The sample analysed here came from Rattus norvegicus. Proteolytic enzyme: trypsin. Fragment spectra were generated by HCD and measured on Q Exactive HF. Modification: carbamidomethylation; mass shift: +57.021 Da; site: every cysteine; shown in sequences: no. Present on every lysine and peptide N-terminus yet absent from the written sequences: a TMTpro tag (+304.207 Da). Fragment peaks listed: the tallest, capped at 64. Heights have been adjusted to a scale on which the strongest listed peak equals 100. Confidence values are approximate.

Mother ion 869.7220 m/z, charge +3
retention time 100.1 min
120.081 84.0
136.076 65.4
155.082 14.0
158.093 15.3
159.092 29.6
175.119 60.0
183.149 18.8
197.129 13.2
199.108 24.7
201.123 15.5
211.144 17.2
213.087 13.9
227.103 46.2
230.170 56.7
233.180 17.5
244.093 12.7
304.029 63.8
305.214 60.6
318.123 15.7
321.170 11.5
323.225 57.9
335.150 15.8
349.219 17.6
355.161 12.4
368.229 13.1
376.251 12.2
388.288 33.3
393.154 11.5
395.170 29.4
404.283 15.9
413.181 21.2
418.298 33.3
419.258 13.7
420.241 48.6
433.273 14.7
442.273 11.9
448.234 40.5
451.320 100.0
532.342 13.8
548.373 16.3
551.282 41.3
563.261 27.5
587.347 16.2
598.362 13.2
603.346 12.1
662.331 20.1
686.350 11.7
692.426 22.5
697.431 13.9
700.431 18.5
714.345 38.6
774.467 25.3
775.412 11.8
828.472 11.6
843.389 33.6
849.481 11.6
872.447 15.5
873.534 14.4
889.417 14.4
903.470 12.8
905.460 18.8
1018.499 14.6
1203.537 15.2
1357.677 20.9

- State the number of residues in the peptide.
  Length: 18 residues.

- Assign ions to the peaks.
  y1 = 175.119 | y2 = 335.150 | y3 = 448.234 | y4 = 563.261 | y5 = 662.331 | y6 = 775.412 | y7 = 903.470 | y8 = 1018.499 | y11 = 1357.677 | b1 = 420.241 | b2 = 551.282 | b3 = 714.345 | b4 = 843.389 | y1-NH3 = 158.093 | y2-NH3 = 318.123 | a3 = 686.350 | imm Y = 136.076 | whole tag = 305.214

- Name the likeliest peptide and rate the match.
  #1 DMYECSCPELDQLVDICR (99%)

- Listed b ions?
  b1, b2, b3 and b4.

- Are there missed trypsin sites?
  Missed cleavages: none.